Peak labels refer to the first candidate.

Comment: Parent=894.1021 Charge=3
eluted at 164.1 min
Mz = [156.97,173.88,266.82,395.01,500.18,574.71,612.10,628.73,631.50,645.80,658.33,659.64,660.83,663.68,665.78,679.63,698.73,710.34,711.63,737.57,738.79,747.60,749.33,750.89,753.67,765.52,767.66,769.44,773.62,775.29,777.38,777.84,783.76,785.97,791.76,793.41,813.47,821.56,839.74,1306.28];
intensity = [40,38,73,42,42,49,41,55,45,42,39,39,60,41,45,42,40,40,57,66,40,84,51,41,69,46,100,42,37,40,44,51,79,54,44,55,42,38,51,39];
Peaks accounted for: 663.68 = b13^2+, 777.84 = b15^2+ +VQ
Leading candidate: AEDPATPADWSNAVQALEAATEPLGR
Reliability: 0.60

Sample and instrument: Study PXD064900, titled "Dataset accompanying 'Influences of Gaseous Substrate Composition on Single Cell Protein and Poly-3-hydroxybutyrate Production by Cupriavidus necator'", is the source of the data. Species sampled: Cupriavidus necator H16. Recorded for this sample: strain: H16 (ATCC 17699); material: cell pellet; medium: defined minimal medium DSM 55 modified. The protease used was trypsin. Instrument of acquisition: Orbitrap Fusion Lumos. Low-resolution MS/MS; allow 0.5 m/z on fragment masses.